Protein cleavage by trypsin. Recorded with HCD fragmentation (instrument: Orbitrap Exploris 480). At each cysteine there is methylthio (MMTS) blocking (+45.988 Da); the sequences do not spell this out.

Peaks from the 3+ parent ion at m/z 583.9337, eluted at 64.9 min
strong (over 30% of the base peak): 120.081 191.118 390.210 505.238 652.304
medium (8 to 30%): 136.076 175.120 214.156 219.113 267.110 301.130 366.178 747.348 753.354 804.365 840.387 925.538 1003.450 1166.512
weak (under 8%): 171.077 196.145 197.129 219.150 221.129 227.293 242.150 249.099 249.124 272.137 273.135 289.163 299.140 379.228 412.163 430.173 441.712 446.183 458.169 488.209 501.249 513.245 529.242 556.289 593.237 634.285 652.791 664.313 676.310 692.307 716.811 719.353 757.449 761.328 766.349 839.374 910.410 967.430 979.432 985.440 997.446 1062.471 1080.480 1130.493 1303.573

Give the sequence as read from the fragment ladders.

Precursor neutral mass is 1748.779 Da (m/z 583.9337, charge state 3+).

y ions in order from the C-terminus, measured from water plus a proton (19.018):
y1 175.120: +156.102 = R
y2 289.163: +114.043 = N
y3 390.210: +101.047 = T
y4 505.238: +115.028 = D
y5 652.304: +147.066 = F
y6 753.354: +101.050 = T
y7 840.387: +87.033 = S
y8 1003.450: +163.063 = Y
y9 1166.512: +163.062 = Y
y10 1303.573: +137.061 = H
From: last y ion; to: whole peptide (MH+); difference: 446.21 = a gap (residues unknown)

b ladder, starting at 1.007 for a proton, read from the N-terminus:
b2 219.113: +218.106 = a gap that may be A + F (this step gives no order)
b? 747.348: +528.235 = a gap (residues unknown)
b? 910.410: +163.062 = Y
b? 997.446: +87.036 = S

Between the cleavages of b 219.113 and y 1303.573, by the precursor mass: 228.11 = a gap that may be D + L/I, or E + V, or M + P (this step gives no order)

From these steps alone: <gap 218.106><gap 228.11>HYYSTFDTNR.

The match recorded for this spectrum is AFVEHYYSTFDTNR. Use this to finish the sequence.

AF accounts for the 218.106 gap (calc. 218.106).
VE accounts for the 228.11 gap (calc. 228.111).
The peptide's calculated mass is 1748.779 Da.

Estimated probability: 99%
Peak labels: 120.081 F immonium; 136.076 Y immonium; 175.120 y1+; 191.118 a2+; 219.113 b2+; 221.129 int(TF-CO); 249.099 int(EH-H2O); 249.124 int(TF); 267.110 int(EH); 272.137 y2-NH3+; 273.135 int(HY-CO); 289.163 y2+; 301.130 int(HY); 366.178 int(VEH); 390.210 y3+; 412.163 int(EHY-H2O); 430.173 int(EHY); 488.209 y4-NH3+; 505.238 y4+; 513.245 int(FVEH); 529.242 int(VEHY); 593.237 int(EHYY); 652.304 y5+; 716.811 y11++; 719.353 a6+; 747.348 b6+; 753.354 y6+; 766.349 y12++; 840.387 y7+; 910.410 b7+; 979.432 b8-H2O+; 985.440 y8-H2O+; 997.446 b8+; 1003.450 y8+; 1080.480 b9-H2O+; 1166.512 y9+; 1303.573 y10+